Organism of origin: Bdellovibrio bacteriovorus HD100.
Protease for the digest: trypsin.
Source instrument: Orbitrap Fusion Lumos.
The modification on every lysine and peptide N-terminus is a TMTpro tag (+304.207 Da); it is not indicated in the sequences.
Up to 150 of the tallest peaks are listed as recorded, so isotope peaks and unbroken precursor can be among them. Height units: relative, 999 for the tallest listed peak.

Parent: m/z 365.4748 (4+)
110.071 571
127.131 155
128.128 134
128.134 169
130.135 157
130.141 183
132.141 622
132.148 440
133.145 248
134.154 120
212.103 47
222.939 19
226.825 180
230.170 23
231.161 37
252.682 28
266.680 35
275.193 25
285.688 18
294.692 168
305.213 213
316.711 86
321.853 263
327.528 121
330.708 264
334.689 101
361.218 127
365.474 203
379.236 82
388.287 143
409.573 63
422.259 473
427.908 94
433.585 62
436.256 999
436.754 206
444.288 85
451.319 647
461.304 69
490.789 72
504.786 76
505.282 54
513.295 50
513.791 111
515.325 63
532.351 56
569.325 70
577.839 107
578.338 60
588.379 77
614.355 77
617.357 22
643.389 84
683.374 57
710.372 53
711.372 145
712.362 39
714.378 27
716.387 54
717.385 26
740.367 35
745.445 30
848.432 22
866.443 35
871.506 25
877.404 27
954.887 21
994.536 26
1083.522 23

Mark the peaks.
- immonium H, 110.07
- reporter, 127.13
- reporter, 128.13
- reporter, 128.13
- reporter, 130.14
- reporter, 130.14
- reporter, 132.14
- reporter, 132.15
- reporter, 133.15
- reporter, 134.15
- PN internal, 212.10
- b1^2+, 231.16
- b2^2+, 266.68
- y2^2+, 294.69
- cleaved tag, 305.21
- b3^2+, 330.71
- precursor-NH3^4+, 361.22
- precursor^4+, 365.47
- b4^2+, 379.24
- b5^2+, 436.26
- b5^2+ iso1, 436.75
- y1, 451.32
- b6^2+, 504.79
- b2-NH3, 515.33
- b2, 532.35
- y2, 588.38
- b3-NH3, 643.39
- b5, 871.51

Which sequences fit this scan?
#1 RAQPNHK - 0.99

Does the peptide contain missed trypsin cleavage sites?
missed=1; after R1.